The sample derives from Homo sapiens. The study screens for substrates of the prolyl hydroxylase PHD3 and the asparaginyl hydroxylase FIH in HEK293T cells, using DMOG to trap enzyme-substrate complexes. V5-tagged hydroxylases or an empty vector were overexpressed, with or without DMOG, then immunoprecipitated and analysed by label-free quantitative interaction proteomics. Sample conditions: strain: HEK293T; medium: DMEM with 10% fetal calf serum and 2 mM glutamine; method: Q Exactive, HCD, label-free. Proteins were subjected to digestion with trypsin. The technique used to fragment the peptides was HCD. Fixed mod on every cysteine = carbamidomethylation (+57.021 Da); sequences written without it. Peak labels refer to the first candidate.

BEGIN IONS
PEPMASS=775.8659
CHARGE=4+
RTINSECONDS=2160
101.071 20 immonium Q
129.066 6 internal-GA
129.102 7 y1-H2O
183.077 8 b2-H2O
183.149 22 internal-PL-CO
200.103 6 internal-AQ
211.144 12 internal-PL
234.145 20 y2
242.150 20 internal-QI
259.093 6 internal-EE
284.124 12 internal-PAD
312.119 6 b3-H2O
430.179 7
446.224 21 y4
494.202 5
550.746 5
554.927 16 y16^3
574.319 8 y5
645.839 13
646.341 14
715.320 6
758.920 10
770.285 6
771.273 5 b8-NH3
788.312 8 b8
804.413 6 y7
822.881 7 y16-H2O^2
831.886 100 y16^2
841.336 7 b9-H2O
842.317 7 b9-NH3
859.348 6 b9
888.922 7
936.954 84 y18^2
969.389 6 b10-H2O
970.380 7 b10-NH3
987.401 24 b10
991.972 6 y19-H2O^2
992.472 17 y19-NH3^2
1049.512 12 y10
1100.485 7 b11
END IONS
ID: EAEETNGGAQIQPLPADCGISSATEKPDSK (prob. 90%)
Mods: only the fixed ones | Calculated mass: 3099.4303 Da | Explained intensity: 87% | Protein match: ERBB receptor feedback inhibitor 1 (ERRFI1, Q9UJM3)